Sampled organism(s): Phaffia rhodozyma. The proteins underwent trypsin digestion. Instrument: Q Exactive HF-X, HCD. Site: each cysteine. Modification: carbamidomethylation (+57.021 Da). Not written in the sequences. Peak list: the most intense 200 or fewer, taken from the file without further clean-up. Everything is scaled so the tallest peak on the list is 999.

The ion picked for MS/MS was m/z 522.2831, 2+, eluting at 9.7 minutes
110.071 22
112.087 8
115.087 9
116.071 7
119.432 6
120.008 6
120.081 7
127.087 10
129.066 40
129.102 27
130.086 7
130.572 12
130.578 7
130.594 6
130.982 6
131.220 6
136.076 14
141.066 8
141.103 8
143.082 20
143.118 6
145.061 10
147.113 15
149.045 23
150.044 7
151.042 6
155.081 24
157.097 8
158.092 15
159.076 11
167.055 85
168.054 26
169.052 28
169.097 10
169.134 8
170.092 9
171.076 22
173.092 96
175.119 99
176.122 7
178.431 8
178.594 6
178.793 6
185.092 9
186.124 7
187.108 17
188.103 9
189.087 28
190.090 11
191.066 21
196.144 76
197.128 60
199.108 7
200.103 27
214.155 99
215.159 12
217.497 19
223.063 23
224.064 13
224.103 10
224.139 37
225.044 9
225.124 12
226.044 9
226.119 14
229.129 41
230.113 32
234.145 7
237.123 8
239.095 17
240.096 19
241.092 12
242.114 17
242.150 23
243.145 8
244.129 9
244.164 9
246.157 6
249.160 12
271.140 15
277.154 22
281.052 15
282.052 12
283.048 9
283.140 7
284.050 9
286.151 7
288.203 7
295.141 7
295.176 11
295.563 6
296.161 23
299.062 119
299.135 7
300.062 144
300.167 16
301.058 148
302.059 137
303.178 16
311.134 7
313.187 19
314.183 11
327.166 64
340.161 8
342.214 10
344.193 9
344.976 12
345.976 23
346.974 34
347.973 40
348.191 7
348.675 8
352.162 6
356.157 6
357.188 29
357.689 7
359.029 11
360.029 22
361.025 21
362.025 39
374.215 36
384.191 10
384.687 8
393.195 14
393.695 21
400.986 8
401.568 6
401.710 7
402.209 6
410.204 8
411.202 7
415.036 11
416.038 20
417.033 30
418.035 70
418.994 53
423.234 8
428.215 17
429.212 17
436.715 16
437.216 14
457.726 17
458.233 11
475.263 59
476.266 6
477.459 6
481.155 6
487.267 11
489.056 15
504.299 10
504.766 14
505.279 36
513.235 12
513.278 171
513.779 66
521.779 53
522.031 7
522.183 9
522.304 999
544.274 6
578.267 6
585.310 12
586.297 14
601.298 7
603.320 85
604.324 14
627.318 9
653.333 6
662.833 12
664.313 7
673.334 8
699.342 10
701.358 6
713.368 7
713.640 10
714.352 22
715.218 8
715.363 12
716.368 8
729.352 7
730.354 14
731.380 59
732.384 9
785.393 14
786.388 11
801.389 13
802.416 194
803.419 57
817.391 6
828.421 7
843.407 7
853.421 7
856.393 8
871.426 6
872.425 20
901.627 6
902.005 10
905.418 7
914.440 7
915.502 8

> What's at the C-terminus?
Arginine, written R.

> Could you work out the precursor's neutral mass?
1042.552 Da. Working: subtract the proton mass 1.00728 from the m/z, then multiply by 2.

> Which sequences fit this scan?
QIAQQTAQR (firm)

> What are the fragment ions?
175.119 y1+, 303.178 y2+, 374.215 y3+, 475.263 y4+, 603.320 y5+, 731.380 y6+, 802.416 y7+, 401.710 y7++, 915.502 y8+, 242.150 b2+, 313.187 b3+, 158.092 y1-NH3+, 286.151 y2-NH3+, 357.188 y3-NH3+, 458.233 y4-NH3+, 229.129 y4-H2O++, 585.310 y5-H2O+, 586.297 y5-NH3+, 713.368 y6-H2O+, 714.352 y6-NH3+, 785.393 y7-NH3+, 393.195 y7-NH3++, 224.139 b2-H2O+, 225.124 b2-NH3+, 295.176 b3-H2O+, 296.161 b3-NH3+, 423.234 b4-H2O+, 214.155 a2+, 513.278 precursor-H2O++, 429.212 internal AQQT, 112.087 R-NH3 immonium, 176.122 y1+ iso1, 215.159 a2+ iso1, 402.209 y7++ iso1, 476.266 y4+ iso1, 513.779 precursor-H2O++ iso1, 604.324 y5+ iso1, 732.384 y6+ iso1, 803.419 y7+ iso1

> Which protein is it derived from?
Prohibitin (A0A0F7SSM4), residues 213 to 221.